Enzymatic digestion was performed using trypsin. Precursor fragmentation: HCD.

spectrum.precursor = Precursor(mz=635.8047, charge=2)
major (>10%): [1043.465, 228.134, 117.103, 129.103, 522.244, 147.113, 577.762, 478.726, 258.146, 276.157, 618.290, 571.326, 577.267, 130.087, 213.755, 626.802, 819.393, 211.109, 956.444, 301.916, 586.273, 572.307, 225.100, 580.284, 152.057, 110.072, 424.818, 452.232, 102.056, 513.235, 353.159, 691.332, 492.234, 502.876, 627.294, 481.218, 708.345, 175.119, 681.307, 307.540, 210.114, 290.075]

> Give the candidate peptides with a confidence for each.
VQSHQQASEEK, probability 99%

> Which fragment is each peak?
- 102.056: imm E
- 110.072: imm H
- 129.103: y1-H2O
- 130.087: y1-NH3
- 147.113: y1
- 211.109: b2-NH3
- 225.100: internal SH
- 228.134: b2
- 258.146: y2-H2O
- 276.157: y2
- 353.159: internal QSH
- 452.232: b4
- 478.726: y8++
- 481.218: internal QSHQ
- 492.234: y4
- 513.235: y9-H2O++
- 522.244: y9++
- 577.267: y10-H2O++
- 577.762: y10-NH3++
- 580.284: b5
- 586.273: y10++
- 626.802: parent-H2O++
- 627.294: parent-NH3++
- 691.332: y6
- 708.345: b6
- 819.393: y7
- 956.444: y8
- 1043.465: y9

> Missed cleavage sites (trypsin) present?
No missed sites.